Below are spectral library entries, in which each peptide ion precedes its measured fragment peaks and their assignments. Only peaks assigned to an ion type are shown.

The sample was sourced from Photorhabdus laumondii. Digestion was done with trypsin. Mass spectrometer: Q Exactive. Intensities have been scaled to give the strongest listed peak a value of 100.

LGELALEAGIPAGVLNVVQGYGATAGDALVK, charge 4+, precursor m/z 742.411
214.119:10[int(NV)] 221.092:7[int(GY)] 226.119:22[int(PAG)] 228.135:28[int(LN)] 246.181:13[y2] 278.113:7[int(GYG)]
300.156:23[b3] 325.188:25[int(PAGV)] 326.196:12[int(PAGV) 13C] 327.203:15[int(VLN)] 359.266:7[y3] 371.193:15[int(GELA)]
413.240:9[b4] 430.303:19[y4] 438.273:18[int(PAGVL)] 466.268:9[b5-H2O] 484.278:28[b5] 552.315:41[int(PAGVLN)]
597.361:18[b6] 602.352:69[y6] 616.817:12[y13-H2O++] 673.389:55[y7] 726.406:24[b7] 774.435:63[y8]
797.441:17[b8] 826.467:11[a9] 836.452:24[b9-H2O] 845.474:24[y9] 854.462:100[b9] 884.483:11[y10-H2O]
902.495:92[y10] 939.553:11[a10] 949.535:9[b10-H2O] 967.546:63[b10] 1000.547:21[y21++] 1065.558:22[y11]
1104.562:11[y12-H2O] 1122.581:66[y12] 1192.662:14[b13] 1232.630:8[y13-H2O] 1233.616:25[y13-NH3] 1250.640:33[y13]
1291.730:11[b14] 1349.711:22[y14]
Posterior probability: 99%

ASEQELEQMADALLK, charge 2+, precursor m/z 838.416
129.103:17[y1-H2O] 130.087:12[y1-NH3] 141.066:18[b2-H2O] 147.113:33[y1] 159.077:16[b2] 199.072:13[int(SE-H2O)]
217.082:11[int(SE)] 240.098:32[int(EQ-H2O)] 243.134:10[int(EL)] 258.109:53[int(EQ)] 260.197:36[y2] 270.108:32[b3-H2O]
288.120:10[b3] 345.141:15[int(SEQ)] 369.140:21[int(EQE-H2O)] 371.193:18[int(QEL)] 373.282:14[y3] 387.152:10[int(EQE)]
416.178:19[b4] 444.318:32[y4] 527.211:13[b5-H2O] 545.221:31[b5] 559.346:39[y5] 630.385:48[y6]
658.304:13[b6] 685.851:17[y12-H2O++] 761.424:53[y7] 872.451:31[y8-NH3] 889.483:51[y8] 1001.494:12[y9-NH3]
1018.525:100[y9] 1131.609:77[y10] 1242.639:9[y11-H2O] 1260.660:60[y11] 1371.685:10[y12-NH3] 1388.716:14[y12]
Posterior probability: 99%

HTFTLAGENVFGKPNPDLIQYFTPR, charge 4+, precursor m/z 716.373
201.124:8[int(DL-CO)] 212.103:14[int(PN)] 229.118:7[int(DL)] 239.114:18[b2] 242.150:8[int(IQ)] 255.145:11[y2-NH3]
272.172:21[y2] 301.115:9[int(GEN)] 326.172:7[int(PDL)] 373.221:22[y3] 397.203:17[y6-H2O++] 424.182:9[int(PNPD)]
469.218:7[b4-H2O] 487.232:9[b4] 520.290:44[y4] 535.767:12[b10++] 582.305:11[b5-H2O] 600.315:21[b5]
609.298:12[b11++] 653.340:10[b6-H2O] 671.351:31[b6] 683.350:100[y5] 728.373:19[b7] 794.387:14[y6-NH3]
811.411:100[y6] 823.442:9[y14++] 839.403:7[b8-H2O] 857.416:29[b8] 896.974:28[y15++] 904.941:13[b17-NH3++]
913.449:26[b17++] 924.495:24[y7] 961.484:7[b18-NH3++] 969.990:16[b18++] 971.460:48[b9] 1037.581:10[y8]
1070.528:20[b10] 1217.600:10[b11] 1249.661:16[y10] 1460.758:28[y12]
Posterior probability: 99%

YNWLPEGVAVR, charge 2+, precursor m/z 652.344
136.076:21[Y immonium] 159.092:26[W immonium] 175.119:7[y1] 227.103:2[int(PE)] 250.119:3[a2] 261.087:5[b2-NH3]
272.176:6[int(WL-CO)] 273.135:2[int(NW-CO)] 278.114:42[b2] 300.171:1[int(WL)] 301.129:3[int(NW)] 345.225:2[y3]
364.209:8[y7++] 383.193:1[int(PEGV)] 414.214:3[int(NWL)] 436.196:2[a3] 446.183:2[b3-H2O] 447.166:4[b3-NH3]
454.229:1[int(PEGVA)] 464.193:21[b3] 501.314:8[y5] 560.250:2[b4-NH3] 630.359:2[y6] 709.402:2[y7-H2O]
710.383:2[y7-NH3] 727.410:100[y7] 840.494:18[y8] 1026.573:14[y9] 1140.612:1[y10]
Posterior probability: 99%

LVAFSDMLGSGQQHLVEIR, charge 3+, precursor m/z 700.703
175.119:21[y1] 185.165:100[a2] 191.118:18[int(AF-CO)] 213.160:63[b2] 219.113:11[int(AF)] 284.197:29[b3]
288.203:31[y2] 334.107:9[int(SDM)] 350.132:7[int(FSD)] 417.246:21[y3] 421.173:7[int(AFSD)] 516.315:19[y4]
540.303:6[y9++] 583.818:9[y10++] 612.329:33[y11++] 629.399:15[y5] 668.871:25[y12++] 734.392:16[y13++]
766.459:18[y6] 791.906:13[y14++] 826.413:5[y15-H2O++] 835.421:32[y15++] 894.516:11[y7] 908.957:17[y16++]
935.474:5[y17-H2O++] 944.472:35[y17++] 1022.582:5[y8] 1050.563:5[precursor++] 1079.597:15[y9] 1166.628:12[y10]
1223.652:47[y11] 1336.739:12[y12]
Posterior probability: 99%

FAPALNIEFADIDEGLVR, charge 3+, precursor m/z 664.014
141.102:5[int(AP-CO)] 169.098:14[int(AP)] 175.119:20[y1] 187.072:4[int(AD)] 191.118:31[a2] 200.140:4[int(LN-CO)]
201.124:14[int(DI-CO)] 219.113:20[b2] 228.135:8[int(LN)] 229.118:8[int(DI)] 243.133:5[int(IE)] 245.077:4[int(DE)]
257.161:3[y2-NH3] 274.188:8[y2] 282.181:11[int(PAL)] 302.099:4[int(DEG)] 334.140:12[int(FAD)] 344.146:3[int(DID)]
357.177:6[int(NIE)] 387.203:7[b4] 387.271:4[y3] 396.225:26[int(PALN)] 415.181:3[int(ADID)] 444.294:37[y4]
463.182:3[int(EFAD)] 472.295:4[a5] 500.289:9[b5] 509.310:21[int(PALNI)] 555.328:6[y5-H2O] 573.336:49[y5]
597.303:7[b6-NH3] 614.331:16[b6] 638.353:22[int(PALNIE)] 670.353:3[y6-H2O] 688.363:100[y6] 710.390:6[b7-NH3]
727.417:10[b7] 801.448:33[y7] 838.445:4[b8-H2O] 839.435:10[b8-NH3] 856.453:14[b8] 899.451:3[y8-NH3]
916.474:61[y8] 987.512:37[y9] 1003.527:4[b9] 1134.581:31[y10] 1189.587:4[b11] 1263.626:12[y11]
Posterior probability: 99%